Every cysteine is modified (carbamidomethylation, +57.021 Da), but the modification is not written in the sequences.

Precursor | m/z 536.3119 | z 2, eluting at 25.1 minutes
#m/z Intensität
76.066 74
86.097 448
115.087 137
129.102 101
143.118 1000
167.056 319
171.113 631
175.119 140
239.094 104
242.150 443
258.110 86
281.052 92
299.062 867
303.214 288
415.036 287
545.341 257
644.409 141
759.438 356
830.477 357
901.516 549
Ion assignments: 86.097 -> Imm-L/I, 143.118 -> a2, 171.113 -> b2, 175.119 -> y1, 242.150 -> b3, 258.110 -> internal-AAD, 303.214 -> y2, 545.341 -> y4, 644.409 -> y5, 759.438 -> y6, 830.477 -> y7, 901.516 -> y8
Suggested sequence: GLAADVIEKR
Estimated confidence: almost certain, 99%
PTMs: none | Precursor mass error: +0.8 ppm | Matched intensity: 70% | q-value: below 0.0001 | Precursor neutral mass: 1070.609 Da

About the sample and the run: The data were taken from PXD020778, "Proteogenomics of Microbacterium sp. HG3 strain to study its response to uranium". This one is from Microbacterium sp. Sample conditions: strain: HG3. Digested with trypsin. Instrument of acquisition: Q Exactive HF.